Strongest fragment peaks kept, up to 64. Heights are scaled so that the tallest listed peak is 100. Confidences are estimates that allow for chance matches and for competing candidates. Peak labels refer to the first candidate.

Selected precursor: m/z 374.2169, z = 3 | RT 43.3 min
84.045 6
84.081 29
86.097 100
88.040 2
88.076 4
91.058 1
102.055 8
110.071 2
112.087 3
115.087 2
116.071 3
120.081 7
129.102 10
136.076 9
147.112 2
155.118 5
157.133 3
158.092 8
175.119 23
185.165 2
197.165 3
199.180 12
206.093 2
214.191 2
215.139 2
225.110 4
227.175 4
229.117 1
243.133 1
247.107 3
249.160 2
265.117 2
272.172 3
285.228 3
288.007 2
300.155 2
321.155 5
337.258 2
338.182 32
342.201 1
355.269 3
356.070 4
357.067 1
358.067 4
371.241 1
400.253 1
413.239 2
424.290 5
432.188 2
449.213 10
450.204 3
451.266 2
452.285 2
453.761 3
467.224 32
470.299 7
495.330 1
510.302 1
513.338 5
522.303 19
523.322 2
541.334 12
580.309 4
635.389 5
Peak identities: 84.045 (imm E-H2O), 84.081 (imm K-NH3), 86.097 (imm L/I), 88.040 (imm D), 102.055 (imm E), 112.087 (imm R-NH3), 136.076 (imm Y), 158.092 (y(1)-NH3), 175.119 (y(1)), 199.180 (internal IL-CO), 214.191 (a(2)), 215.139 (internal LE-CO), 225.110 (y(3)-H2O(2+)), 227.175 (internal IL), 229.117 (internal LD), 243.133 (internal LE), 300.155 (internal LDA), 321.155 (y(2)-NH3), 337.258 (b(3)-H2O), 338.182 (y(2)), 342.201 (internal ILD), 355.269 (b(3)), 413.239 (internal ILDA), 449.213 (y(3)-H2O), 452.285 (b(4)-H2O), 467.224 (y(3)), 470.299 (b(4)), 513.338 (a(5)), 523.322 (b(5)-H2O), 541.334 (b(5)), 580.309 (y(4))
Best candidate: KILDALEYR (very high)
Mods: none; Chemical formula: C51H85N13O15; Error: +0.1 ppm; Share of listed intensity explained: 74%; Neutral mass: 1119.629 Da

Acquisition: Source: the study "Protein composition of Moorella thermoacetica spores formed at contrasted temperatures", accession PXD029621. Origin (species): Moorella thermoacetica ATCC 39073. Sample details: strain: ATCC 39073; material: spores; treatment: sporulation at 55 °C; medium: meat liver agar; extract: total spore protein extract. The proteins underwent trypsin digestion. Instrument and fragmentation method: Exactive Plus, HCD.